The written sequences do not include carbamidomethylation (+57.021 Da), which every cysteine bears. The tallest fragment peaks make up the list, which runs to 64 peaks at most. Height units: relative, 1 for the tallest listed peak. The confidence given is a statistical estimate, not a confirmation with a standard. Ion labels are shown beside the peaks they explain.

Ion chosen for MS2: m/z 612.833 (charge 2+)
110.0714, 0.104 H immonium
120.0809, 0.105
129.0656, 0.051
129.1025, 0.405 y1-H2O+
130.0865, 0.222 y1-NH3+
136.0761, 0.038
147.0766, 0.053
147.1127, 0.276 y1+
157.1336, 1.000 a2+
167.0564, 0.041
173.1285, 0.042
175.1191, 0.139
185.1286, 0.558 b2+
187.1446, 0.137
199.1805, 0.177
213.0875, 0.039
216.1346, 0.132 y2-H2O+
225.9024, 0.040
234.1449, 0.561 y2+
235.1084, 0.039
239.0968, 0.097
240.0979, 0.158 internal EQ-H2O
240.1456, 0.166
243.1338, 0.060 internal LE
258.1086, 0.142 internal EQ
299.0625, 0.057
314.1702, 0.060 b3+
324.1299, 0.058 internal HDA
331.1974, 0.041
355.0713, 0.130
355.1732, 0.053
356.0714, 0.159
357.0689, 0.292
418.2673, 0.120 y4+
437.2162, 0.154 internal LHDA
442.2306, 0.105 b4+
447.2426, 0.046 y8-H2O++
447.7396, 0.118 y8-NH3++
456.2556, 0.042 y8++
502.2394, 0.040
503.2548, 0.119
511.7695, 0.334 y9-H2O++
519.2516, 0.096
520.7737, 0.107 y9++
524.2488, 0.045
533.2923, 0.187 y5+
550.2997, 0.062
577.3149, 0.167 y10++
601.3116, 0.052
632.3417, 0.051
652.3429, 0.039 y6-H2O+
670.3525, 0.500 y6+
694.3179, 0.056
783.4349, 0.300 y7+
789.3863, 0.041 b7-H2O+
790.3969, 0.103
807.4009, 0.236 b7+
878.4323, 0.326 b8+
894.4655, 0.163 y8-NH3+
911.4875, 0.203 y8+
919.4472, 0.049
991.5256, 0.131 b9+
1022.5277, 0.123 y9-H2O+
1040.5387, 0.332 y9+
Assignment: ALEQLHDAISK
ID confidence: 0.99
Close rivals: none
Mods: none | Formula: C53H89N15O18 | Theoretical neutral mass: 1223.6510 Da | Matched intensity: 74% | Cleavages seen: 10 of 10 | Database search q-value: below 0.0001 | Protein: Superoxide dismutase (LOC101256386, A0A3Q7GSL2) | Observed mass: 1223.651 Da

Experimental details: The sample derives from Solanum lycopersicum. Experimental condition: strain: Micro-Tom; material: stamens from 10 mm floral buds. enzyme=trypsin. Spectra were acquired on Q Exactive.